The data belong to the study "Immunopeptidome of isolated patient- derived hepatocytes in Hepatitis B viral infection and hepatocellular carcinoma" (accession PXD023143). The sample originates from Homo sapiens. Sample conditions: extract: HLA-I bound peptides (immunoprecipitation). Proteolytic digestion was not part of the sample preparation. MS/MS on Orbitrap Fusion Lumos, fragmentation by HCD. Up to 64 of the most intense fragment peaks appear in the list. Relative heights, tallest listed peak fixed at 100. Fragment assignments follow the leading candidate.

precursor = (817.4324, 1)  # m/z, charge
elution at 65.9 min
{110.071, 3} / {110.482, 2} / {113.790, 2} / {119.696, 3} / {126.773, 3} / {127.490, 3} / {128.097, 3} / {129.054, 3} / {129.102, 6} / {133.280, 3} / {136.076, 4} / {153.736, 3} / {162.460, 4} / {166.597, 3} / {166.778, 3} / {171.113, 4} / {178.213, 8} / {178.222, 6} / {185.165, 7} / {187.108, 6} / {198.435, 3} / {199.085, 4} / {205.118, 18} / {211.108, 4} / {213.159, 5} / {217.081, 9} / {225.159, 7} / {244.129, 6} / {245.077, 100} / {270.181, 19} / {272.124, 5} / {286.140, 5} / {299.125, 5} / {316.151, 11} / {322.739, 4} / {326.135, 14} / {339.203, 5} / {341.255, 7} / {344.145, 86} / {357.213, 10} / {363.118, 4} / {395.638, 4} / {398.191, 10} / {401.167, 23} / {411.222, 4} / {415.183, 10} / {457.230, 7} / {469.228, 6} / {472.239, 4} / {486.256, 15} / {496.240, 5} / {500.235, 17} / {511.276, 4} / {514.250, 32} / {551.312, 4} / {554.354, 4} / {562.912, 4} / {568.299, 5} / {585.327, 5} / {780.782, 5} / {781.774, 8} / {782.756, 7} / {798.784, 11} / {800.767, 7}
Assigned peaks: 171.113 [int. IG]; 185.165 [int. VI-CO]; 187.108 [y2-H2O]; 205.118 [y2]; 213.159 [int. VI]; 217.081 [a2]; 244.129 [int. GVS]; 245.077 [b2]; 270.181 [int. VIG]; 316.151 [a3]; 344.145 [b3]; 357.213 [int. IGVS]; 457.230 [b4]; 486.256 [a5]; 496.240 [b5-H2O]; 514.250 [b5]
Top candidate: DEVIGVSV
Probability: 98%
Other contenders: none close
Modifications: none
Theoretical neutral mass: 816.4229 Da
Mass error: +2.7 ppm
Matched intensity: 56%
Cleavages seen: 5 of 7
Source protein: Eukaryotic translation initiation factor 4E type 3 (EIF4E3, Q8N5X7)
Protein positions: 159-166
Species: Homo sapiens
Neutral mass: 816.425 Da